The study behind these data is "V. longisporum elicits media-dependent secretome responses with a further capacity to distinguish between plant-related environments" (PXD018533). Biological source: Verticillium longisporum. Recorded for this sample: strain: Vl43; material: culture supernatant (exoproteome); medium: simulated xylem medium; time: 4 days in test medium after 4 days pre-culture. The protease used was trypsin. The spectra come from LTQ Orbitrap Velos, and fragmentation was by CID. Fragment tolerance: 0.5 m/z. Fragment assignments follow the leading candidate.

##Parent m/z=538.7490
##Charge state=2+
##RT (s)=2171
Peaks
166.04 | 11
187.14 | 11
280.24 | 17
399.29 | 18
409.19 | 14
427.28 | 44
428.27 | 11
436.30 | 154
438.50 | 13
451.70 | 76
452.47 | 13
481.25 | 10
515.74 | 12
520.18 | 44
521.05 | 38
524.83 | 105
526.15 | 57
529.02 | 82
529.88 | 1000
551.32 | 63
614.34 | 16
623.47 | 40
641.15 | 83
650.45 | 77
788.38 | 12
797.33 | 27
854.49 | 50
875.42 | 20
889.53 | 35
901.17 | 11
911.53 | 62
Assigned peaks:
b4-H2O	409.19
b4	427.28
b4 isotope	428.27
y4	436.30
b9 2+	451.70
precursor-H2O 2+	529.88
y5	551.32
b6-H2O	623.47
b6	641.15
y6	650.45
b7	788.38
y7	797.33
y8	854.49
y9	911.53
Assignment: (fo)-HGGFVDFGGR
Conf.: 90%
PTMs: formylation on the N-terminus | Molecular formula: C48H65N15O14 | Calculated mass: 1075.4835 Da | Matched intensity: 77% | Backbone bonds with an ion: 8 of 9 | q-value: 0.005 | Order not shown by the fragments: none